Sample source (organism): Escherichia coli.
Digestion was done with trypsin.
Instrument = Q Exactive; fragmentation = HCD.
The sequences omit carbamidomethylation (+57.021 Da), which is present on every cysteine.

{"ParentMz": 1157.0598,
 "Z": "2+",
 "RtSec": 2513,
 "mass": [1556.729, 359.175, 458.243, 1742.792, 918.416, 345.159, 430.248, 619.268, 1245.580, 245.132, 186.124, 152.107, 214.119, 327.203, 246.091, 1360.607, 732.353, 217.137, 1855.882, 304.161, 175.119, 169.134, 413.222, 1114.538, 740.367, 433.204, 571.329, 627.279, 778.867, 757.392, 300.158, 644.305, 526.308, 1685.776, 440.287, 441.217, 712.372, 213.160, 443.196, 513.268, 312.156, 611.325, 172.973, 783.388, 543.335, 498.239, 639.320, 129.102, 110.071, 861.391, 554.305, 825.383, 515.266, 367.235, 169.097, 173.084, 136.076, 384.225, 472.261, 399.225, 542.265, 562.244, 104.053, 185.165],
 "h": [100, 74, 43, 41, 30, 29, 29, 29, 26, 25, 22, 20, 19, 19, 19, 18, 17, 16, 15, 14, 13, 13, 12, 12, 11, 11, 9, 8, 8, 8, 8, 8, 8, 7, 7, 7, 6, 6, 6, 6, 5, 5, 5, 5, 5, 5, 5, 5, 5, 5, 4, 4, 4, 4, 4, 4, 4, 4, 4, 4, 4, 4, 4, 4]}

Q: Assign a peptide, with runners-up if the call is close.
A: IMNVLGEPVDMK[Crotonyl]GEIGEEER [0.99]

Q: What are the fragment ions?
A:
1556.729 y13
359.175 b3
458.243 b4
1742.792 y15
918.416 y8
345.159 internal MNV
430.248 a4
619.268 y5
1245.580 y10
245.132 b2
186.124 internal NV-28
214.119 internal NV
327.203 internal NVL
246.091 internal MN
1360.607 y11
732.353 y6
217.137 a2
1855.882 y16
304.161 y2
175.119 y1
1114.538 y9
740.367 b7-17
433.204 y3
571.329 b5
778.867 y13^2
757.392 b7
300.158 internal LGE
1685.776 y14
441.217 b4-17
213.160 internal VL
443.196 internal DMK[Crotonyl]
312.156 internal PVD
611.325 b6-17
543.335 a5
639.320 internal PVDMK[Crotonyl]
861.391 y7
554.305 b5-17
384.225 internal NVLG
399.225 internal VLGE
542.265 internal VDMK[Crotonyl]
562.244 y4
104.053 Imm-M
185.165 internal VL-28

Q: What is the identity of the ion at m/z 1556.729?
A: Ion: y13. m/z: 1556.729. Corresponds to the last 13 residues (PVDMKGEIGEEER), charge 1+.

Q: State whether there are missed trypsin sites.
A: There are none.

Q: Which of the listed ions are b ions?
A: b2, b3, b4, b5 and b7.